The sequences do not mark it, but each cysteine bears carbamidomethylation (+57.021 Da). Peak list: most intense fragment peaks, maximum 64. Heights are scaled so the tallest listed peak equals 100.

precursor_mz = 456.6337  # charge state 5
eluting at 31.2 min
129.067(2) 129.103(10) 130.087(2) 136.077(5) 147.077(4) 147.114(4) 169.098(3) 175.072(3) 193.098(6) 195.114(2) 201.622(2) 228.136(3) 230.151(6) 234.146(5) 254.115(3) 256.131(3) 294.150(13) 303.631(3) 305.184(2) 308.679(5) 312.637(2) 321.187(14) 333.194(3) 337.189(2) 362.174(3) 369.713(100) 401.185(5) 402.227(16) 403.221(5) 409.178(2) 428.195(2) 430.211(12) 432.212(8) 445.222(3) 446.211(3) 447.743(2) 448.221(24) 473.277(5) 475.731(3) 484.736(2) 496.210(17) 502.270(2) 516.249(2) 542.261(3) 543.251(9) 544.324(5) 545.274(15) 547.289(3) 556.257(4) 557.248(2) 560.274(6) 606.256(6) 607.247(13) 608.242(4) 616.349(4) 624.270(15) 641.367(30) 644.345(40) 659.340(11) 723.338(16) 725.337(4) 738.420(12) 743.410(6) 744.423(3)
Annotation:
147.11 → y1 +K
234.15 → y2 +S
305.18 → y3 +A
201.62 → y4++ +P
473.28 → y5 +A
641.37 → y7 +PA
321.19 → y7++
738.42 → y8 +P
369.71 → y8++
446.21 → b4
129.10 → y1-H2O
130.09 → y1-NH3
228.14 → y5-H2O++
447.74 → y10-H2O++
428.20 → b4-H2O
556.26 → b5-H2O
147.08 → SS-CO internal
169.10 → PA internal
175.07 → SS internal
195.11 → PP internal
256.13 → PAS internal
337.19 → PPAA internal
136.08 → immonium Y
Candidate: QPGYQPPNPHPGPSSPPAAPASK
ID confidence: probable
Mods: none | Elemental formula: C102H151N29O31 | Precursor mass error: +8.3 ppm | Share of listed intensity explained: 42% | Bond coverage: 8 of 22 | Protein: Ribonuclease P protein subunit p25 (RPP25, Q9BUL9) | Protein's organism: Homo sapiens | Residues whose order the peaks leave open: Q1-Y4, Q5-S15, P17-A18

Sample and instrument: The sample analysed here came from Homo sapiens. Digestion was done with trypsin. Ions fragmented via HCD.